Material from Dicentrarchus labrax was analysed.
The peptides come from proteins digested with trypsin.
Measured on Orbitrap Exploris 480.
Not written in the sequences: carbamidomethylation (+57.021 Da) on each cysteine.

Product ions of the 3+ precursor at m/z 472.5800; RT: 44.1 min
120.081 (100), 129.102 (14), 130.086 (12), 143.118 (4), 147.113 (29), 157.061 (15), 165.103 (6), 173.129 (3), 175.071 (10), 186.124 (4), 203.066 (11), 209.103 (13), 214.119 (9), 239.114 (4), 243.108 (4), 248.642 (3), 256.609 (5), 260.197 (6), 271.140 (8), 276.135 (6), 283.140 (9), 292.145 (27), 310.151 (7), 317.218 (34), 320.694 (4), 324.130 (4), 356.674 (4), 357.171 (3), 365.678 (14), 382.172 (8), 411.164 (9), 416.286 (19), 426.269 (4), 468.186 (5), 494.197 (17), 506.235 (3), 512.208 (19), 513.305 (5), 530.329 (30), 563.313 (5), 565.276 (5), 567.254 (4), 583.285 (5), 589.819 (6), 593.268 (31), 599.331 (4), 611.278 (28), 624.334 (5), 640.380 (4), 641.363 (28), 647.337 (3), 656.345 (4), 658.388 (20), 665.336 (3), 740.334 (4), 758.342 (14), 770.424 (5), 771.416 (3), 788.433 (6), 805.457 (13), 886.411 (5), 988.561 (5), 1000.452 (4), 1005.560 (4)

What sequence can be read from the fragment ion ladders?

Precursor m/z = 472.5800, charge = 3+, neutral mass = 1414.718 Da.

Take water plus a proton (19.018) as the start and read the y series from the C-terminus:
y1 147.113: +128.095 = K
y2 260.197: +113.084 = L/I
y3 317.218: +57.021 = G
y4 416.286: +99.068 = V
y5 530.329: +114.043 = N
y6 658.388: +128.059 = Q
y7 805.457: +147.069 = F
Between the last y ion and the whole peptide (MH+): 610.27 = an unresolved gap

The b ions, taken from the N-terminus, build up from a proton (1.007):
b2 203.066: +202.059 = a gap consistent with A + M, or D + S
b4 411.164: +208.098 = a gap consistent with A + H
b5 512.208: +101.044 = T
b6 611.278: +99.070 = V
b7 758.342: +147.064 = F
b8 886.411: +128.069 = Q
b9 1000.452: +114.041 = N

The steps fix [202.059 Da][208.098 Da]TVFQNVGLK, where a mass stands for residues that they leave open. L = Leu or Ile.

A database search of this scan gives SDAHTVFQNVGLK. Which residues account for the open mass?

The gap of 202.059 is SD, calculated 202.059.
The gap of 208.098 is AH, calculated 208.096.
Whole peptide: calculated 1414.720 Da, measured 1414.718.

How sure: 0.99
Fragment ions:
120.081 → imm(F)
129.102 → y1-18
130.086 → y1-17
147.113 → y1
175.071 → a2
186.124 → int. NV-28
203.066 → b2
209.103 → int. AH
214.119 → int. NV
239.114 → int. HT
243.108 → int. QN
256.609 → b5(2+)
260.197 → y2
271.140 → int. NVG
276.135 → int. FQ
310.151 → int. AHT
317.218 → y3
324.130 → int. DAH
411.164 → b4
416.286 → y4
494.197 → b5-18
512.208 → b5
513.305 → y5-17
530.329 → y5
583.285 → a6
593.268 → b6-18
611.278 → b6
641.363 → y6-17
656.345 → y12-17(2+)
658.388 → y6
740.334 → b7-18
758.342 → b7
788.433 → y7-17
805.457 → y7
886.411 → b8
1000.452 → b9